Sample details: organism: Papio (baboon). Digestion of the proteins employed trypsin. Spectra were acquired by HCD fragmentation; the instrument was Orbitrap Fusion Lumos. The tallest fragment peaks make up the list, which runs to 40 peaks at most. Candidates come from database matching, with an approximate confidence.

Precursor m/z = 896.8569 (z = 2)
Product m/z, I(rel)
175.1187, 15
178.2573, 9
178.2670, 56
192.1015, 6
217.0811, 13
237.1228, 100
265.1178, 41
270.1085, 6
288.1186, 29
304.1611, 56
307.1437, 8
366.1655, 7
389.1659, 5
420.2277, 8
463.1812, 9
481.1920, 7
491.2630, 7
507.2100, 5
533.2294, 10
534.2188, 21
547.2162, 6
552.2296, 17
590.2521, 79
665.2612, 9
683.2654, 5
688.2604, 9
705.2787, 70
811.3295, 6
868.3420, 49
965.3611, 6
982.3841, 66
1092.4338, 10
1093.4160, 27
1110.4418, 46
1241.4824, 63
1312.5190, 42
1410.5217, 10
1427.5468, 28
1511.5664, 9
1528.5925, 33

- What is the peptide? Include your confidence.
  {"TYTDAMQNYN(+0.98)GNDER": "99%"}

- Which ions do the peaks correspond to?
  175.1187 is y1, 217.0811 is int. TD, 237.1228 is a2, 265.1178 is b2, 270.1085 is int. TDA-H2O, 288.1186 is int. TDA, 304.1611 is y2, 366.1655 is b3, 463.1812 is b4-H2O, 481.1920 is b4, 533.2294 is y4, 534.2188 is b5-H2O, 547.2162 is y9-NH3 2+, 552.2296 is b5, 590.2521 is y5, 665.2612 is b6-H2O, 683.2654 is b6, 705.2787 is y6, 811.3295 is b7, 868.3420 is y7, 965.3611 is y8-NH3, 982.3841 is y8, 1092.4338 is y9-H2O, 1093.4160 is y9-NH3, 1110.4418 is y9, 1241.4824 is y10, 1312.5190 is y11, 1410.5217 is y12-NH3, 1427.5468 is y12, 1511.5664 is y13-NH3, 1528.5925 is y13

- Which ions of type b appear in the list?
  b2, b3, b4, b5, b6 and b7.

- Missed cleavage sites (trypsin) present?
  Zero.

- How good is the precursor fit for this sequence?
  Referenced to the computed m/z of 896.8576, the error is -0.8 ppm.

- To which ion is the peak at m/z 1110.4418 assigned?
  m/z 1110.4418 = y9; the last 9 residues (QNYNGNDER), charge 1+.